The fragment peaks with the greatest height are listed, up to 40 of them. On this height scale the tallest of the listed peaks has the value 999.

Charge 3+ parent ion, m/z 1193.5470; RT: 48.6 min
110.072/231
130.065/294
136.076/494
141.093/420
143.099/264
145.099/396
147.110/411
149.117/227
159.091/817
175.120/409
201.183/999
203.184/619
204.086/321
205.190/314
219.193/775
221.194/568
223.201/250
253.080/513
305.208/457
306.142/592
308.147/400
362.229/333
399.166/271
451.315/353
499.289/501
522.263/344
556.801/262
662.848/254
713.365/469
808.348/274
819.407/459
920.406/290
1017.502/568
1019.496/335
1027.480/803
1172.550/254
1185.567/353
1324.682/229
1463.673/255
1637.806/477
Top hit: [iTRAQ8plex]-TYM[Oxidation]FDGVDVDWEYPDTPDDK[iTRAQ8plex]ENFR
Reliability: 0.90
Modifications: an iTRAQ 8-plex tag on the N-terminus, oxidation on M3 and an iTRAQ 8-plex tag on K20
Formula: C146[13C]14H228N36[15N]2O53S
Monoisotopic mass: 3577.6445 Da
Precursor error: -7.1 ppm
Share of listed intensity explained: 30%
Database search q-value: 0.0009
From protein: Chitinase 1C (C7M84_003184, A0A3R7QGF3)
Measured neutral mass: 3577.619 Da
Fragment annotation:
* 136.076 = Imm-Y
* 159.091 = Imm-W
* 175.120 = y1
* 499.289 = y5++
* 556.801 = y6++
* 662.848 = y8++
* 713.365 = y9++
* 819.407 = y11++
* 1185.567 = b8-CH4SO
* 1324.682 = y8
* 1463.673 = b10
* 1637.806 = y11

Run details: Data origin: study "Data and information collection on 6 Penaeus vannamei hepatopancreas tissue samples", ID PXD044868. The analysed material came from Penaeus vannamei. The sample: material: hepatopancreas; treatment: white spot syndrome virus infection; time: 12 h post infection. The enzyme used for digestion was trypsin. The instrument in this experiment was Q Exactive HF.